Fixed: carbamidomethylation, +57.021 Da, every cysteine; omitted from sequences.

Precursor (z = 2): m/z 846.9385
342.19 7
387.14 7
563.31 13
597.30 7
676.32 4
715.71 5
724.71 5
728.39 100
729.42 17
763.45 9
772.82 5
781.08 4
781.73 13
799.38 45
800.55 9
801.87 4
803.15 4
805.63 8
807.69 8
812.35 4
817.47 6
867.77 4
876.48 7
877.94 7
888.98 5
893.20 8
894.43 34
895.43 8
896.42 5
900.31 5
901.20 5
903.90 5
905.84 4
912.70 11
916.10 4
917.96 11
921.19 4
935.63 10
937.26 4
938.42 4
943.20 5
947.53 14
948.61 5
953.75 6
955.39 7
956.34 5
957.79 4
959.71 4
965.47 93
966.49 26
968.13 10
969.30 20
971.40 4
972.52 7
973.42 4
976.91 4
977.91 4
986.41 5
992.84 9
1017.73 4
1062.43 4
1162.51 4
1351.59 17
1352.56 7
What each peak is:
342.19: y3
728.39: y7
799.38: y8
1162.51: y11
894.43: b8
965.47: b9
1062.43: b10
1351.59: b13
763.45: b7-H2O
876.48: b8-H2O
947.53: b9-H2O
729.42: y7 isotope
800.55: y8 isotope
895.43: b8 isotope
948.61: b9-H2O isotope
966.49: b9 isotope
1352.56: b13 isotope
Best hit: DSSLKSYLAPSSDPIL, probable, 90%
PTMs: none
Monoisotopic mass: 1691.8618 Da
Backbone bonds with an ion: 5 of 15
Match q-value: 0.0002
Protein match: Phosphoribosylformylglycinamidine synthase (ade3, O14228)
Protein positions: 632-647
Species: Schizosaccharomyces pombe
Residues the ladder does not order: D1-K5, S6-L8, S11-D13, P14-L16

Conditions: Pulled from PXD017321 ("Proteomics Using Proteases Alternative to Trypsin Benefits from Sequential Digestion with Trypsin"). Organism of origin: Schizosaccharomyces pombe OY26. Experimental condition: strain: oy26; material: whole cell lysate; extract: in-gel digest with AspN. The sample was digested using Asp-N. Spectra from LTQ Orbitrap Elite, fragmentation method CID. Low-resolution MS/MS; allow 0.5 m/z on fragment masses.